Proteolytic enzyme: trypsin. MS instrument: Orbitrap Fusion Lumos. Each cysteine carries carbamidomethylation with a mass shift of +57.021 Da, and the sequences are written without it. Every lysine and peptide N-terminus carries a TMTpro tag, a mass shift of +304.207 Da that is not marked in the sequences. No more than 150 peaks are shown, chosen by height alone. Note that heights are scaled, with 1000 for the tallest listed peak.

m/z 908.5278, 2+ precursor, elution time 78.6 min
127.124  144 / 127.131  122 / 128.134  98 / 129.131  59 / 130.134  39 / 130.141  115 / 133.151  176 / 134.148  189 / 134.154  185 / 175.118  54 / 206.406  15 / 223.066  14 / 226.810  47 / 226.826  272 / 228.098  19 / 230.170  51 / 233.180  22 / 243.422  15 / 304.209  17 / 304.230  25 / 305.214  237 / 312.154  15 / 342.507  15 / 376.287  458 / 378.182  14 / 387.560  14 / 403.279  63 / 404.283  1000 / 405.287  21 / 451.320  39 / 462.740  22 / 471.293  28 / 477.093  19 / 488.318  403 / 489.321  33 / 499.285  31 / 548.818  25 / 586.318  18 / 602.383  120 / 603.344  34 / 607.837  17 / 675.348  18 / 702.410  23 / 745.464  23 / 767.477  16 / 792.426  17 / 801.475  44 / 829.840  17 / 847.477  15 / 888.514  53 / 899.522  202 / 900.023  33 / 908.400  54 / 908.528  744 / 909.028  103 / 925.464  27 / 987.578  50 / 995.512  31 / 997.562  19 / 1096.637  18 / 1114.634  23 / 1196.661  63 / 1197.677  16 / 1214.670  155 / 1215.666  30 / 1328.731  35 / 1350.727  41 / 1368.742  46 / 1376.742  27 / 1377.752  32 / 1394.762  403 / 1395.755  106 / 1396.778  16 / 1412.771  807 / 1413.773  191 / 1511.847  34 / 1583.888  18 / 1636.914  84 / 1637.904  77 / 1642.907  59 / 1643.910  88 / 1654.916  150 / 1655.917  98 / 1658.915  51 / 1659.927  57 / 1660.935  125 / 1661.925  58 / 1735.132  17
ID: VPTP(ox)NVSVVDLTVR (75%)
Neutral mass: 1815.041 Da
Marked peaks:
- b1, 404.283
- y13, 1412.771
- precursor++, 908.528
- a1, 376.287
- y13-H2O, 1394.762
- y4, 488.318
- cleaved tag, 305.214
- precursor-H2O++, 899.522
- y13 M+1, 1413.773
- tag reporter, 134.148
- tag reporter, 134.154
- tag reporter, 133.151
- y11, 1214.670
- tag reporter, 127.124
- tag reporter, 127.131
- b3, 602.383
- tag reporter, 130.141
- y13-H2O M+1, 1395.755
- precursor++ M+1, 909.028
- tag reporter, 128.134
- tag reporter, 129.131
- y1, 175.118
- y8, 888.514
- y9, 987.578
- y7, 801.475
- tag reporter, 130.134
- b10, 1328.731
- y5, 603.344
- precursor-H2O++ M+1, 900.023
- y4 M+1, 489.321
- y11 M+1, 1215.666
- y4-NH3, 471.293
- b8, 1114.634
- y6, 702.410
- b1 M+1, 405.287
- b7-H2O, 997.562
- int(P(ox)N), 228.098
- y5-NH3, 586.318
- b8-H2O, 1096.637
- y11++, 607.837
- int(PTP(ox)), 312.154